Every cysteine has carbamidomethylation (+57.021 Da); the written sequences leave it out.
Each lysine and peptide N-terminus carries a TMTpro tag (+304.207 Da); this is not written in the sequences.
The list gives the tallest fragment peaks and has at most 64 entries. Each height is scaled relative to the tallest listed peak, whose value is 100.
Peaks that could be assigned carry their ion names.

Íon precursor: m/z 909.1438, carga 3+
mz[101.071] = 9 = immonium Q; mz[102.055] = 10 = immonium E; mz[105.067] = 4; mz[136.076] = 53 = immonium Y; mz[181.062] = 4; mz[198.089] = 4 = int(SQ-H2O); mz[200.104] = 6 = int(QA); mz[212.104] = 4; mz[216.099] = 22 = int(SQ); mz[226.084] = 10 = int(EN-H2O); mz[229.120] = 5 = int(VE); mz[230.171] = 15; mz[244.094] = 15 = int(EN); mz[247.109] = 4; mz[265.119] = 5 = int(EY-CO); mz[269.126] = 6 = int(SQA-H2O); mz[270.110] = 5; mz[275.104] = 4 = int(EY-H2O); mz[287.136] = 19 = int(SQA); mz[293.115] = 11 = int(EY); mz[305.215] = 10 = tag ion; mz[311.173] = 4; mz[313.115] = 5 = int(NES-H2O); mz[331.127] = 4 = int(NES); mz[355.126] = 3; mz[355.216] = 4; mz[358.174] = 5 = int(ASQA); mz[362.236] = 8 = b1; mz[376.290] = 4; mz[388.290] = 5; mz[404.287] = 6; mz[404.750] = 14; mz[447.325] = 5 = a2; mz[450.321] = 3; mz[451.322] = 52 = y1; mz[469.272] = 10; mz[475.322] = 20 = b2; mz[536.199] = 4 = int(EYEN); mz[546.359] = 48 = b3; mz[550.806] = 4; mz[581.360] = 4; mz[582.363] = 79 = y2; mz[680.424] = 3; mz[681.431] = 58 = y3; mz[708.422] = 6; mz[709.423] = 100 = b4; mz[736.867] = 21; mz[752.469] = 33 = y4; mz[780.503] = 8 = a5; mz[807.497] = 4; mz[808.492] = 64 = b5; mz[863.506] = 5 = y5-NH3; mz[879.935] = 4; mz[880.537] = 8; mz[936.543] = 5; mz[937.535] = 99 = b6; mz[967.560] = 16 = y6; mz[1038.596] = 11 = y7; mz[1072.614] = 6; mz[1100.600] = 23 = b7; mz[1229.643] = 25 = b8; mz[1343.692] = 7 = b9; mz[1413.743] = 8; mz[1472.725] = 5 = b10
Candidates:
#1 GLAYVEYENESQASQAVMK	99%
Modifications: only the fixed ones | Theoretical neutral mass: 2724.3926 Da | Precursor mass error: +6.2 ppm | Share of listed intensity explained: 84% | Cleavages seen: 16 of 18 | Source protein: Spliceosome associated factor 3, U4/U6 recycling protein (Sart3, Q9JLI8) | Residues: 842-860 | Taxon: Mus musculus | Residues the ladder does not order: S11-Q12, S14-Q15

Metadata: The sample originates from Mus musculus. The protease used was trypsin. Spectra were acquired on Orbitrap Fusion Lumos.